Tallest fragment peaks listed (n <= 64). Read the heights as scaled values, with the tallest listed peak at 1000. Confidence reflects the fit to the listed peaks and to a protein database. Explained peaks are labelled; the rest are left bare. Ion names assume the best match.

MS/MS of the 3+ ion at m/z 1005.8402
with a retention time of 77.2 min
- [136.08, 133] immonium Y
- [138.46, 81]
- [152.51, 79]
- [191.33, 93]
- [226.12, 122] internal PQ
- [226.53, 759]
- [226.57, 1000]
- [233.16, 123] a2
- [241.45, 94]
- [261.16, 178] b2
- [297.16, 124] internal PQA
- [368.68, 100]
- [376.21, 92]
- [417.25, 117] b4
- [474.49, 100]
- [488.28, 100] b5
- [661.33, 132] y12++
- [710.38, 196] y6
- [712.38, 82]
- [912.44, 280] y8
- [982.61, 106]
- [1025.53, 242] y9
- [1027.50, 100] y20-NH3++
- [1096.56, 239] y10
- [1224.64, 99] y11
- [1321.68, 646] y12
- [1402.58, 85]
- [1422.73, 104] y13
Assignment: IFVGAPASTTAAGTGYQTPQALSDYAVTTR
Confidence: 0.90
Molecular formula: C133H207N35O45
Bond coverage: 10 of 29
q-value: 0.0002
Residues whose order the peaks leave open: I1-F2, V3-G4, P6-Q17, S23-D24, Y25-R30

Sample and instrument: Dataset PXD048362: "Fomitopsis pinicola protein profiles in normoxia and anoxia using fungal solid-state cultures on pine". Taxon: Fomitopsis pinicola. Enzyme used for proteolysis: trypsin. Acquired on Orbitrap Exploris 480.